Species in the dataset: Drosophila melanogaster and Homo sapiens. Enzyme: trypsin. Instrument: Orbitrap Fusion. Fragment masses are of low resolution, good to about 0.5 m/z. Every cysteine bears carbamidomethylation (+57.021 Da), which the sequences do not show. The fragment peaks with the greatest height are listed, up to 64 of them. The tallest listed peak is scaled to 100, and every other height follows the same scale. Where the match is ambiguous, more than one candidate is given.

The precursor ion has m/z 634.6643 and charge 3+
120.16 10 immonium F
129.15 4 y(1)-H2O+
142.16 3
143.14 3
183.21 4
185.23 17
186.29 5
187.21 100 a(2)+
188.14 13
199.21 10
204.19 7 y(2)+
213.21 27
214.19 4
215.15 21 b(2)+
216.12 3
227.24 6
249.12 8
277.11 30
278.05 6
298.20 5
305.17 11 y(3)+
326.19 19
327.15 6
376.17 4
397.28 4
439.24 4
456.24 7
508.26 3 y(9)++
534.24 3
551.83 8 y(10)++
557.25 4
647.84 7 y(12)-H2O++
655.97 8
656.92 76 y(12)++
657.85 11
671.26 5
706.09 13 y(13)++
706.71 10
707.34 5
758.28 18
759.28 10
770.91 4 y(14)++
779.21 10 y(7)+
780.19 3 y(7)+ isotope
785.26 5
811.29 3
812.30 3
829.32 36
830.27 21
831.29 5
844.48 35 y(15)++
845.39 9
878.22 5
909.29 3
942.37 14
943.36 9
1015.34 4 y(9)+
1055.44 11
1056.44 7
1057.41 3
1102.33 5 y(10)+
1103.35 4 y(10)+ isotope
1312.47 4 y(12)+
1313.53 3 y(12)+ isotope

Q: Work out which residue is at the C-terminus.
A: K, lysine.

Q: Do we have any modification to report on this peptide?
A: No, none.

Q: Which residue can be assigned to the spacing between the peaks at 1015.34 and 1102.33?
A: The gap amounts to 86.99; the matching residue is serine (S) at residue mass 87.03.

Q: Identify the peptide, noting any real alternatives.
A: TIFEVPLSHVSQCVTGK
Probability correct: 99%
Other contenders: -

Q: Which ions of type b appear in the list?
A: b2.

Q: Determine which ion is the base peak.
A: Peak m/z 187.21 -> a(2)+: the first 2 residues (TI), charge 1+, minus CO.